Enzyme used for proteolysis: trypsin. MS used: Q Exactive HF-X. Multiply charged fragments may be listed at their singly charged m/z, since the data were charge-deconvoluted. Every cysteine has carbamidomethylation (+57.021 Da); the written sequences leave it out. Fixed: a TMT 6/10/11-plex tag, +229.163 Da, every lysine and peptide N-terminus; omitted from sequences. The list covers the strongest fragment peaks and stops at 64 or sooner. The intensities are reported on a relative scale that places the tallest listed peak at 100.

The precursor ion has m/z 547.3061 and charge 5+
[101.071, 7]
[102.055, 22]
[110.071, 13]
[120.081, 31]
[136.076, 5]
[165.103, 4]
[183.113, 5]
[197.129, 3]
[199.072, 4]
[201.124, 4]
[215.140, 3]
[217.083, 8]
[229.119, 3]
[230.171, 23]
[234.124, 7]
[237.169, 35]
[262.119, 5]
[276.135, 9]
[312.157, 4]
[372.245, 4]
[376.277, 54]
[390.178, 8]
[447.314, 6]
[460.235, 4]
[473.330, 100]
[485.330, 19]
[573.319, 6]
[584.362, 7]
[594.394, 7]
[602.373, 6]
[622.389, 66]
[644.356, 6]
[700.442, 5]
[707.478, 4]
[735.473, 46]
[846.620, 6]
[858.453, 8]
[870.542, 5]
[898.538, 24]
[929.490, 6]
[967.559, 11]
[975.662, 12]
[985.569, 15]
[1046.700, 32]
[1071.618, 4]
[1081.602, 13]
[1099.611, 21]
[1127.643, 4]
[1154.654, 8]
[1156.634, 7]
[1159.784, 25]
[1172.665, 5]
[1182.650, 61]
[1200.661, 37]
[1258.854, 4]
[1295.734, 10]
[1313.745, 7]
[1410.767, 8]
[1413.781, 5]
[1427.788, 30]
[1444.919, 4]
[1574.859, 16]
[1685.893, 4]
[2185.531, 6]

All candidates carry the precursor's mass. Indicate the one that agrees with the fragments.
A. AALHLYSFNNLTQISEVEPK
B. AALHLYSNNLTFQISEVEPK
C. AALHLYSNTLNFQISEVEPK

Answer: C
How many b and y ions does each candidate match? 11 for A, 13 for B and 15 for C.

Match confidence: 99%
Matched peaks: 376.277 y1; 473.330 y2; 237.169 y2^2+; 602.373 y3; 372.245 b2; 485.330 b3; 622.389 b4; 735.473 b5; 898.538 b6; 985.569 b7; 1099.611 b8; 1200.661 b9; 1313.745 b10; 1427.788 b11; 1574.859 b12; 584.362 y3-H2O; 967.559 b7-H2O; 1081.602 b8-H2O; 1182.650 b9-H2O; 1295.734 b10-H2O; 1410.767 b11-NH3; 1685.893 b13-NH3; 594.394 a4; 707.478 a5; 870.542 a6; 1071.618 a8; 1172.665 a9; 183.113 int IS-H2O; 197.129 int TL-H2O; 199.072 int SE-H2O; 201.124 int IS; 215.140 int TL; 217.083 int SE; 229.119 int EV; 234.124 int NF-CO; 262.119 int NF; 276.135 int FQ; 390.178 int NFQ; 101.071 imm(Q); 102.055 imm(E); 110.071 imm(H); 120.081 imm(F); 136.076 imm(Y); 230.171 tag ion